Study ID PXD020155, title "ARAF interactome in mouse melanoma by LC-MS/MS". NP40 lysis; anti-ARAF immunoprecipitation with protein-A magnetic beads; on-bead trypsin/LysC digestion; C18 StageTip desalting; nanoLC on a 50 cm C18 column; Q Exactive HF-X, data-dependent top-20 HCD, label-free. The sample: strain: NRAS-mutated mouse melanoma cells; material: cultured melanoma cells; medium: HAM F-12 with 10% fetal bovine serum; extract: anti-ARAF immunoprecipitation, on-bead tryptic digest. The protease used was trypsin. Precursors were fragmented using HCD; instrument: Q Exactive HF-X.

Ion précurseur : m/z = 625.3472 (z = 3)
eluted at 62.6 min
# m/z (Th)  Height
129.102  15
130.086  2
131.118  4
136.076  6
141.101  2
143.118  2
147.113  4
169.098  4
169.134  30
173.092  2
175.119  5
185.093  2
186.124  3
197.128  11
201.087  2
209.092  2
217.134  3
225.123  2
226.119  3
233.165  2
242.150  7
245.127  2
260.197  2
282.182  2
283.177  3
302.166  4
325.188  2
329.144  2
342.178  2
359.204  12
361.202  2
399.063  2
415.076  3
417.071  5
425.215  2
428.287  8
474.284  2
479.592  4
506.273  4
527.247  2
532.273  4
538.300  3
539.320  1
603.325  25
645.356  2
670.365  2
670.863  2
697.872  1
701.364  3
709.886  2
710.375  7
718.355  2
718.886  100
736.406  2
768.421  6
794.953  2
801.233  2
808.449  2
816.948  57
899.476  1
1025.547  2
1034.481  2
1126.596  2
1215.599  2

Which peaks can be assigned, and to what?
175.12 = y1, 425.22 = y3, 538.30 = y4, 701.36 = y5, 1025.55 = y8, 1126.60 = y9, 670.37 = y11++, 718.89 = y12++, 768.42 = y13++, 816.95 = y14++, 242.15 = b3, 245.13 = y2-NH3, 342.18 = y5-H2O++, 709.89 = y12-H2O++, 710.38 = y12-NH3++, 169.13 = PV-CO internal, 197.13 = PV internal, 325.19 = PNL internal, 527.25 = YIYS internal, 136.08 = Imm-Y, 670.86 = y11++ iso1

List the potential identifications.
AGIPVPGRTPNLYIYSR, probability 0.99

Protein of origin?
ZZ-type zinc finger-containing protein 3 (Zzz3, Q6KAQ7), residues 716 to 732.

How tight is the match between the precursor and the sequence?
Against the calculated m/z of 625.3476, the error is -0.7 ppm.